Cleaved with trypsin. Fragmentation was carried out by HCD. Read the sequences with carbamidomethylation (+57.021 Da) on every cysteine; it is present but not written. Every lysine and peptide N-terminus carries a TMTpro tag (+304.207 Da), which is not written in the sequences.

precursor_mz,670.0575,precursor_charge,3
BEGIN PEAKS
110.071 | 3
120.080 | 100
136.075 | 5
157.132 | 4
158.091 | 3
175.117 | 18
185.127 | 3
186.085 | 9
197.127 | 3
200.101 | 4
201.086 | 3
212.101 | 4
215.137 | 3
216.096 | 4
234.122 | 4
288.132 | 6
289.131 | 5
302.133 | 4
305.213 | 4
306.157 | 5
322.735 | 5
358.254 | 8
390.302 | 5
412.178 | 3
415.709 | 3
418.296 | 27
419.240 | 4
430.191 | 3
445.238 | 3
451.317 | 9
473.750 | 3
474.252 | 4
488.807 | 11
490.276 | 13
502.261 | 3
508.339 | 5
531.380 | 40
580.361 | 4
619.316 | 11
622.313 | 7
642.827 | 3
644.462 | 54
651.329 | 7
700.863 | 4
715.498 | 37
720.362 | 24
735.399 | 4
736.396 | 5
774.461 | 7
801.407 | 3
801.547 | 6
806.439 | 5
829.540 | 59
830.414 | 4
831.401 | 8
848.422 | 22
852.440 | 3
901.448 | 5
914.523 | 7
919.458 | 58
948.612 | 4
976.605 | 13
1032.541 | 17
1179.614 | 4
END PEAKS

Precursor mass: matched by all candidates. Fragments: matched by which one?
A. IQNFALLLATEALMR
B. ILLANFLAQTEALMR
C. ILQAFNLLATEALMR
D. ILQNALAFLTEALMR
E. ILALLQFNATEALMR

B, peptide ILLANFLAQTEALMR.

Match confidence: 0.99
Assigned peaks: 120.080 -> imm(F), 157.132 -> internal-LA-CO, 158.091 -> y1-NH3, 175.117 -> y1, 185.127 -> internal-LA, 186.085 -> internal-AN, 200.101 -> internal-AQ, 201.086 -> internal-EA, 289.131 -> y2-NH3, 302.133 -> internal-TEA, 305.213 -> cleaved tag, 306.157 -> y2, 390.302 -> a1, 415.709 -> y7-H2O^2+, 418.296 -> b1, 419.240 -> y3, 430.191 -> internal-AQTE, 490.276 -> y4, 531.380 -> b2, 619.316 -> y5, 644.462 -> b3, 715.498 -> b4, 720.362 -> y6, 801.547 -> a5, 829.540 -> b5, 830.414 -> y7-H2O, 831.401 -> y7-NH3, 848.422 -> y7, 901.448 -> y8-H2O, 919.458 -> y8, 948.612 -> a6, 976.605 -> b6, 1032.541 -> y9, 1179.614 -> y10